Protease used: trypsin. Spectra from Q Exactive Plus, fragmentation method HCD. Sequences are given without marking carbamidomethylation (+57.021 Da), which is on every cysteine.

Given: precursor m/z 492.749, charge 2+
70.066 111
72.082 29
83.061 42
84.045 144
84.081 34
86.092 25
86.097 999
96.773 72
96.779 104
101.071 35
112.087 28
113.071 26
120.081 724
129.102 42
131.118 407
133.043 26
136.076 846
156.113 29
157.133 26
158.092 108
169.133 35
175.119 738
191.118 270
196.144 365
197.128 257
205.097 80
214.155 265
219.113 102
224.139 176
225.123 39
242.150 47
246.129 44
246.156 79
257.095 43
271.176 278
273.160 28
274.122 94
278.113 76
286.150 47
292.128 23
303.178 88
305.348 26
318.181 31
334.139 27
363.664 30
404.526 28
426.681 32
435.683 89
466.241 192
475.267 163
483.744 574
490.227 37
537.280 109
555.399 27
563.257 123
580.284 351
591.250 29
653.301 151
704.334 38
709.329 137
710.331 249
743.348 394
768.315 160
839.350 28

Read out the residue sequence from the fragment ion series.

A neutral mass of 983.483 Da follows from the precursor at m/z 492.749 with charge 2+.

The y series is read from the C-terminus and starts from water plus a proton (19.018):
y1 175.119: +156.101 = R
y2 303.178: +128.059 = Q
y3 466.241: +163.063 = Y
y4 580.284: +114.043 = N
y5 743.348: +163.064 = Y
Subtracting the last y ion from MH+: 241.14 = perhaps L/I + Q (order unknown)

That gives [241.14 Da]YNYQR; these steps do not settle the rest.

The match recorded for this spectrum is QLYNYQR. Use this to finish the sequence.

241.14 Da is QL, whose residues add up to 241.143.
Calculated mass 983.482 Da; observed 983.483 Da.

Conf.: very strong, 99%
Ions assigned: 84.045 immonium Q-NH3 | 86.097 immonium L/I | 101.071 a1 | 112.087 immonium R-NH3 | 136.076 immonium Y | 158.092 y1-NH3 | 175.119 y1 | 214.155 a2 | 224.139 b2-H2O | 225.123 b2-NH3 | 242.150 b2 | 278.113 int. YN | 286.150 y2-NH3 | 292.128 int. YQ | 303.178 y2 | 363.664 y5-NH3++ | 466.241 y3 | 483.744 parent-H2O++ | 563.257 y4-NH3 | 580.284 y4 | 743.348 y5
Probably co-isolated: FADYDEAR [z=2] - 219.113 b2 | 246.156 y2 | 334.139 b3 | 490.227 y4 | 768.315 y6 | 839.350 y7